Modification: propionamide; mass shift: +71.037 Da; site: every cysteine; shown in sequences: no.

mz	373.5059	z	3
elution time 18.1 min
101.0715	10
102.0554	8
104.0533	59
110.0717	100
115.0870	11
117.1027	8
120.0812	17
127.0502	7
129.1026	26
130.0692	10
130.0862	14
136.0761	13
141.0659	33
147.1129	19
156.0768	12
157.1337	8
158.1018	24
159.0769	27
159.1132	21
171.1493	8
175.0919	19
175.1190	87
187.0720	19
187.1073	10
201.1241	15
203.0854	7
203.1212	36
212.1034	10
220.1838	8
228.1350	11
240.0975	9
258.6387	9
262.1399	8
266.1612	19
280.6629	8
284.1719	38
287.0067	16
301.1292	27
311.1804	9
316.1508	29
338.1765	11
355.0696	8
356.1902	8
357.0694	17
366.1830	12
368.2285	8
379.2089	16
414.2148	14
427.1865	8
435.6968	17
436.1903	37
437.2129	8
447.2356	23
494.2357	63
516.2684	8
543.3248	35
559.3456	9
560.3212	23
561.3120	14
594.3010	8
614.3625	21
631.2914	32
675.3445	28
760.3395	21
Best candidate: MVQEHGFDR (0.98)
Mods: none
Elemental formula: C47H71N15O15S
Calculated monoisotopic mass: 1117.4975 Da
Precursor mass error: -1.4 ppm
Bonds covered: 5 of 8
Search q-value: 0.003
Measured neutral mass: 1117.496 Da
Residues the ladder does not order: M1-Q3, F7-D8
Assignments:
101.0715	10 [immonium Q]
102.0554	8 [immonium E]
104.0533	59 [immonium M]
110.0717	100 [immonium H]
115.0870	11 [unknown]
117.1027	8 [unknown]
120.0812	17 [immonium F]
127.0502	7 [unknown]
129.1026	26 [unknown]
130.0692	10 [unknown]
130.0862	14 [unknown]
136.0761	13 [unknown]
141.0659	33 [unknown]
147.1129	19 [unknown]
156.0768	12 [unknown]
157.1337	8 [unknown]
158.1018	24 [unknown]
159.0769	27 [unknown]
159.1132	21 [unknown]
171.1493	8 [unknown]
175.0919	19 [unknown]
175.1190	87 [y(1)]
187.0720	19 [unknown]
187.1073	10 [unknown]
201.1241	15 [unknown]
203.0854	7 [unknown]
203.1212	36 [a(2)]
212.1034	10 [unknown]
220.1838	8 [unknown]
228.1350	11 [unknown]
240.0975	9 [unknown]
258.6387	9 [unknown]
262.1399	8 [unknown]
266.1612	19 [unknown]
280.6629	8 [unknown]
284.1719	38 [unknown]
287.0067	16 [unknown]
301.1292	27 [unknown]
311.1804	9 [unknown]
316.1508	29 [y(5)^2]
338.1765	11 [unknown]
355.0696	8 [unknown]
356.1902	8 [unknown]
357.0694	17 [unknown]
366.1830	12 [unknown]
368.2285	8 [unknown]
379.2089	16 [unknown]
414.2148	14 [unknown]
427.1865	8 [unknown]
435.6968	17 [y(7)-H2O^2]
436.1903	37 [y(7)-NH3^2]
437.2129	8 [y(3)]
447.2356	23 [unknown]
494.2357	63 [y(4)]
516.2684	8 [unknown]
543.3248	35 [unknown]
559.3456	9 [unknown]
560.3212	23 [unknown]
561.3120	14 [unknown]
594.3010	8 [unknown]
614.3625	21 [unknown]
631.2914	32 [y(5)]
675.3445	28 [unknown]
760.3395	21 [y(6)]

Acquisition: Proteins were subjected to digestion with trypsin. What were the spectra measured on? Q Exactive.